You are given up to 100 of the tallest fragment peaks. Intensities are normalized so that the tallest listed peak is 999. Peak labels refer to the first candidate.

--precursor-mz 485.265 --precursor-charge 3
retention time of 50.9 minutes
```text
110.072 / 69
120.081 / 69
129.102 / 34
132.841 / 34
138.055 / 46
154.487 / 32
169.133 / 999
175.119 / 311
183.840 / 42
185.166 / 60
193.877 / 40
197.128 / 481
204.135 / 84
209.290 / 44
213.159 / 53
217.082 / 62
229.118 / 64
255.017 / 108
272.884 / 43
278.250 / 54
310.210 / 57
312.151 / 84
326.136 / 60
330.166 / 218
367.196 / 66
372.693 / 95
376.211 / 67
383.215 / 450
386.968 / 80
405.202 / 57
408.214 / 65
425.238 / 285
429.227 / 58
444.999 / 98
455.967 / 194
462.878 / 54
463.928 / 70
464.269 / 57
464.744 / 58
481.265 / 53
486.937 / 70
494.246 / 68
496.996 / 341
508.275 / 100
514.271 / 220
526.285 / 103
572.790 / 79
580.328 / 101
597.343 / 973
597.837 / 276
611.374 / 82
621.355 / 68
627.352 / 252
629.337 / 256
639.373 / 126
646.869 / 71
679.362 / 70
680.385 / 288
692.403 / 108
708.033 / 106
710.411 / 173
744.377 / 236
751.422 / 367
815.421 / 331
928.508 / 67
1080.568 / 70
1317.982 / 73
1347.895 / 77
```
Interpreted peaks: y1 +R = 175.12; y3 +AH = 383.22; y5 +LT = 597.34; y6 +M[Oxidation] = 744.38; y6++ = 372.69; y7 +A = 815.42; y7++ = 408.21; y8 +L = 928.51; y10++ +DT = 572.79; y11++ +L = 629.34; b2 +PV = 197.13; b3 +L = 310.21; b4 +D = 425.24; b5 +T = 526.29; b6 +L = 639.37; b7 +A = 710.41; y5-NH3 = 580.33; y6-CH4SO = 680.39; y7-CH4SO = 751.42; y7-CH4SO++ = 376.21; b5-H2O = 508.28; b6-H2O = 621.36; b7-H2O = 692.40; a2 = 169.13; a6 = 611.37; internal-VL-CO = 185.17; internal-VL = 213.16; internal-DT = 217.08; internal-LD = 229.12; internal-LDT = 330.17; imm(H) = 110.07
Likeliest peptide: PVLDTLAM[Oxidation]LTAHR, probability 99%
Elemental formula: C63H108N18O19S | Matched intensity: 67% | Precursor neutral mass: 1452.773 Da

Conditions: The sample derives from Homo sapiens. Peptides were generated by digestion with trypsin. Fragmentation was carried out by HCD.